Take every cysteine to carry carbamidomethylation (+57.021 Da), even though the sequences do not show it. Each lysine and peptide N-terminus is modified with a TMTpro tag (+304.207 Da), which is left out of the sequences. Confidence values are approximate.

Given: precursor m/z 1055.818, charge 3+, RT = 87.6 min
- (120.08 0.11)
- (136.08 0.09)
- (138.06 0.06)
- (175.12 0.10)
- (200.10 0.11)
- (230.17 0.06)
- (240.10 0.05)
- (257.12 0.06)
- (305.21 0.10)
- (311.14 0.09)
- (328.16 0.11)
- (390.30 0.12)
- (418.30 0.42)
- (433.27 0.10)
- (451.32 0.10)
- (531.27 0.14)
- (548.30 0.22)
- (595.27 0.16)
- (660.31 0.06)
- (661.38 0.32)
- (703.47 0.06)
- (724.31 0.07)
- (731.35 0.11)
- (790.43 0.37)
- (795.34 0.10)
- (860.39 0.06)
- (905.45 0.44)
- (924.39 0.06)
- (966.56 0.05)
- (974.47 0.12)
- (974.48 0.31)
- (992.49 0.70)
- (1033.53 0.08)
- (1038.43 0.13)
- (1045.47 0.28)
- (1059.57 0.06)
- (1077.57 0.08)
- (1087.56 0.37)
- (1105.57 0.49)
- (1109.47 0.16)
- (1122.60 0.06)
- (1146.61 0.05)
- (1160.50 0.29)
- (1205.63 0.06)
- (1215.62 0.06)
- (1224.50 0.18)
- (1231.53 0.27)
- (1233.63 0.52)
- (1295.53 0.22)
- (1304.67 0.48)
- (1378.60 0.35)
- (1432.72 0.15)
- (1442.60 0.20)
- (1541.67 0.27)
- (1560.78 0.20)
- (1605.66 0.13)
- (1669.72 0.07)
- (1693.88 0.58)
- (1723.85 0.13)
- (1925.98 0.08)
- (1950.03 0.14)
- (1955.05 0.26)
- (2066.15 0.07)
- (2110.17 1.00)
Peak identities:
175.12 y1
595.27 y4
724.31 y5
795.34 y6
924.39 y7
1038.43 y8
1109.47 y9
1224.50 y10
1295.53 y11
1442.60 y12
1605.66 y13
433.27 b1
548.30 b2
661.38 b3
790.43 b4
905.45 b5
992.49 b6
1105.57 b7
1233.63 b8
1304.67 b9
1432.72 b10
1560.78 b11
1723.85 b12
531.27 y4-CH4SO
660.31 y5-CH4SO
731.35 y6-CH4SO
860.39 y7-CH4SO
1045.47 y9-CH4SO
1160.50 y10-CH4SO
1231.53 y11-CH4SO
1378.60 y12-CH4SO
1541.67 y13-CH4SO
1669.72 y14-CH4SO
974.47 b6-H2O
1087.56 b7-H2O
1215.62 b8-H2O
1077.57 a7
1205.63 a8
200.10 internal QA
257.12 internal QQ
328.16 internal QAQ
120.08 imm. F
136.08 imm. Y
305.21 tag ion
Putative peptide: QDLEDSLQAQQYFADANEAESWM[Oxidation]R
How sure: firm, 99%
Modifications: oxidation on M23 | Molecular formula: C129[13C]7H202N34[15N]2O49S | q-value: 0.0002 | Stretches of unproven order: S21-M23

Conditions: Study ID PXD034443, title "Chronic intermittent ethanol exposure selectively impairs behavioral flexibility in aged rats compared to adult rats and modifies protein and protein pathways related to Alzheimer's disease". Organism of origin: Rattus norvegicus. Experimental condition: material: hippocampus; time: young adult (8 weeks old at start); tmt mix: ethanol gavage and water gavage rats; fraction: 12. Digestion protease: trypsin. Note that the instrument was Q Exactive HF.